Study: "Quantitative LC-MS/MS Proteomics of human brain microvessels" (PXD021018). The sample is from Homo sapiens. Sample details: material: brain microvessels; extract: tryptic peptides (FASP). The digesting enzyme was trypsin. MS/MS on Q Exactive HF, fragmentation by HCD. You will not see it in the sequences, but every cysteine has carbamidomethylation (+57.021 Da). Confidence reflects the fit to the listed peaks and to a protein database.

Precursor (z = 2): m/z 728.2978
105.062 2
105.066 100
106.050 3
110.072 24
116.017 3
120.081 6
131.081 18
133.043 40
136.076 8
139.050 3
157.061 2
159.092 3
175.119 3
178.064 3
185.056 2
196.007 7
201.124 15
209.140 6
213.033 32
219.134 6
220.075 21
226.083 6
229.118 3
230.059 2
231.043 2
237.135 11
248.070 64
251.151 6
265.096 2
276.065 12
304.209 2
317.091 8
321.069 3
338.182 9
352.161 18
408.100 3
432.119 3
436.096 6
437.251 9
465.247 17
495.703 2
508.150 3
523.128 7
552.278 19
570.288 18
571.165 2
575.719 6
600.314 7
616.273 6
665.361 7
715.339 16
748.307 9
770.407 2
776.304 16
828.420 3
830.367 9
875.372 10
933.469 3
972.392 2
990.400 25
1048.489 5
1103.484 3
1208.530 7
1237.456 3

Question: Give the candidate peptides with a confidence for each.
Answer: {"SCCDYSLHVDIS": "confident"}

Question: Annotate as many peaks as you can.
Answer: y1 at 106.050, Imm-H at 110.072, Imm-C(cam) at 133.043, Imm-Y at 136.076, y2-H2O at 201.124, y2 at 219.134, a2 at 220.075, b2-H2O at 230.059, b2 at 248.070, int SLH at 338.182, int HVD at 352.161, b3 at 408.100, int CCD at 436.096, int SLHV at 437.251, int LHVD at 465.247, b4 at 523.128, y5-H2O at 552.278, y5 at 570.288, y6-H2O at 665.361, y7 at 770.407, y8 at 933.469, y9 at 1048.489, y10 at 1208.530, b10 at 1237.456

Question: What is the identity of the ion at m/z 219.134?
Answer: m/z 219.134: y2, the last 2 residues (IS), charge 1+.

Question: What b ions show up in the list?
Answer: b2, b3, b4 and b10.

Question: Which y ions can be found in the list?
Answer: y1, y2, y5, y7, y8, y9 and y10.